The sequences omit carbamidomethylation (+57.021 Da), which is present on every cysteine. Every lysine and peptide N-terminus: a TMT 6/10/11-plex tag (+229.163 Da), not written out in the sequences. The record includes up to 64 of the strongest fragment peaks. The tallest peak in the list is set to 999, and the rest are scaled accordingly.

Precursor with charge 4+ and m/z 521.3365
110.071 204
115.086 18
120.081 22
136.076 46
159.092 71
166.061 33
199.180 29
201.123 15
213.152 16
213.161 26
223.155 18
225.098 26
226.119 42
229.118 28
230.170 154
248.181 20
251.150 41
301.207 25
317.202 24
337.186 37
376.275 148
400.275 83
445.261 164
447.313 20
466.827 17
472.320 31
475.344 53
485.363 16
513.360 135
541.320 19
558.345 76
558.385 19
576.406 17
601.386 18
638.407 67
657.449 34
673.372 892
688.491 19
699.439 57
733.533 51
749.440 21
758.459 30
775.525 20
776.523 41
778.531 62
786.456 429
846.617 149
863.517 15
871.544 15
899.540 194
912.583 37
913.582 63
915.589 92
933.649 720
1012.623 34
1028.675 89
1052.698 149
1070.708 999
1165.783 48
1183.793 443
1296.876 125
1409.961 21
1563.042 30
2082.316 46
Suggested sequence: SQLDIIIHSLKK (99%)
PTMs: only the fixed ones
Elemental formula: C87[13C]12H171N20[15N]3O24
Calculated monoisotopic mass: 2081.3181 Da
Stretches of unproven order: none
Peak labels:
imm. H: 110.07
internal SL: 201.12
internal IH-CO: 223.16
internal HS: 225.10
internal LD: 229.12
intact tag: 230.17
internal IH: 251.15
b1+: 317.20
y1+: 376.28
b2+: 445.26
b3-NH3+: 541.32
b3+: 558.35
internal SLK: 558.39
b4+: 673.37
y2+: 733.53
a5+: 758.46
b5+: 786.46
y3+: 846.62
a6+: 871.54
b6+: 899.54
y4+: 933.65
b7+: 1012.62
y5-H2O+: 1052.70
y5+: 1070.71
y6-H2O+: 1165.78
y6+: 1183.79
y7+: 1296.88
y8+: 1409.96
precursor+: 2082.32

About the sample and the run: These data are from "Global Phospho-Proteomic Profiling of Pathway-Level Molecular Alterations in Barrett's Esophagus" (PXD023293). Derived from Homo sapiens. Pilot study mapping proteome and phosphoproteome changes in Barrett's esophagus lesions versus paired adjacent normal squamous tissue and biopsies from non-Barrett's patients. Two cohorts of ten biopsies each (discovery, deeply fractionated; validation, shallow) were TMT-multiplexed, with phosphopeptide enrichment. Conditions of this sample: material: esophageal biopsy; multiplexed: Barrett's esophagus, paired adjacent normal and non-Barrett's control biopsies. The protease here was trypsin. MS used: Q Exactive HF-X. Note that fragments of known charge are reported as if singly charged.